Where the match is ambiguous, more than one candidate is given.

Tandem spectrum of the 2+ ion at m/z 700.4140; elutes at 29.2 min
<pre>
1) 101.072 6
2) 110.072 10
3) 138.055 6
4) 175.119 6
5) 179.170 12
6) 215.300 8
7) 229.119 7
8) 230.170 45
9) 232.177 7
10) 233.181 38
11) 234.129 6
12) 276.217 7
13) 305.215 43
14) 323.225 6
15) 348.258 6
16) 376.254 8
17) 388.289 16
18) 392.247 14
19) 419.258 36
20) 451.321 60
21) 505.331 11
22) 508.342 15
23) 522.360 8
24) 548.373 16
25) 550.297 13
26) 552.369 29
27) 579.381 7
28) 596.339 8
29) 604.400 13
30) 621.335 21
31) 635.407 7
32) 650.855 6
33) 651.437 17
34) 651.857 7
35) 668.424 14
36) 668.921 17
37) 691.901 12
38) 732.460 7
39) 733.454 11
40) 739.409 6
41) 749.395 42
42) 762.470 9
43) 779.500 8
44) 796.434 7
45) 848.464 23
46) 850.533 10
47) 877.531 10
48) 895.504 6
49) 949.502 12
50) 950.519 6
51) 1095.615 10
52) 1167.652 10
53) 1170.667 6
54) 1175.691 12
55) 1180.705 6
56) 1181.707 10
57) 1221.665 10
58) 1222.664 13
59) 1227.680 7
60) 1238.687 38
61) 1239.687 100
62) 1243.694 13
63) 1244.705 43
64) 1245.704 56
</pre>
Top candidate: [TMTpro]-NMAQVTK[TMTpro] (99%)
Modifications: a TMTpro tag on the N-terminus and a TMTpro tag on K7
Theoretical neutral mass: 1398.8150 Da
Matched intensity: 31%
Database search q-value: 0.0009
Protein match: Charged multivesicular body protein 1a (CHMP1A, Q9HD42)
Protein positions: 88-94
Organism: Homo sapiens
Measured neutral mass: 1398.813 Da
Identified fragments: 451.321 y1, 305.215 intact tag, 749.395 b4, 419.258 b1, 552.369 y2, 848.464 b5, 621.335 b3, 651.437 y3, 550.297 b2, 691.901 p-NH3^2+, 850.533 y5, 762.470 y4-NH3, 779.500 y4, 101.072 imm(Q)

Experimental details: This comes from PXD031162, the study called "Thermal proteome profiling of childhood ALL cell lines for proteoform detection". Organism of origin: Homo sapiens. Sample details: material: cells; health: childhood B cell precursor acute lymphoblastic leukemia; extract: soluble protein after heat treatment; fraction: 56. Digestion enzyme: trypsin. Fragmentation: HCD; instrument: Q Exactive HF.